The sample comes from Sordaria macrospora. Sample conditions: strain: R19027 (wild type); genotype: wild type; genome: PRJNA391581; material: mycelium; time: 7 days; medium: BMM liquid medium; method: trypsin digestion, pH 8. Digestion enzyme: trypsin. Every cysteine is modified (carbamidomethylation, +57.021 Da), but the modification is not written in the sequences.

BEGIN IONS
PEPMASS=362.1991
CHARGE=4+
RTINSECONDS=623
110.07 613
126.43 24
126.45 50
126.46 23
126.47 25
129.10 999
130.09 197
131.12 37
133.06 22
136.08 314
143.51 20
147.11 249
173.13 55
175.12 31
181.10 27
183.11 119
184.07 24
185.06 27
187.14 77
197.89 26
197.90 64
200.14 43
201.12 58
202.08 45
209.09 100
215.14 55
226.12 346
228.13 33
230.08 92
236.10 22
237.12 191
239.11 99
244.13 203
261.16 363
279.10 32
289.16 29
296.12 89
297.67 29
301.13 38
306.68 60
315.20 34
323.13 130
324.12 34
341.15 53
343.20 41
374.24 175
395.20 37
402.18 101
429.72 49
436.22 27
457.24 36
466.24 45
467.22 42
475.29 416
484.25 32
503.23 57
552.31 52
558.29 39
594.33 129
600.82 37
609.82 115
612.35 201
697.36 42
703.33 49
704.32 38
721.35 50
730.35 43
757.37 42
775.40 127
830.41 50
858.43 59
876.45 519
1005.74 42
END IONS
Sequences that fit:
1) LNDKVTYHTLNK (prob. 99%)
Chemical formula: C64H104N18O20; Precursor mass error: -0.1 ppm; Share of listed intensity explained: 64%; Species: Sordaria macrospora; Observed mass: 1444.767 Da
Fragment ions: 129.10 y1-H2O, 876.45 y7, 475.29 y4, 261.16 y2, 136.08 Imm-Y, 147.11 y1, 244.13 y2-NH3, 612.35 y5, 130.09 y1-NH3, 374.24 y3, 594.33 y5-H2O, 183.11 VT-H2O internal, 609.82 y10++, 402.18 TYH internal, 239.11 HT internal, 230.08 ND internal, 187.14 TL-CO internal, 306.68 y5++, 201.12 VT internal, 503.23 TYHT internal, 173.13 VT-CO internal, 215.14 TL internal, 552.31 y9++, 202.08 ND-CO internal, 466.24 HTLN internal, 200.14 a2, 343.20 DKV internal, 301.13 YH internal, 600.82 y10-H2O++, 457.24 NDKV internal, 228.13 b2, 297.67 y5-H2O++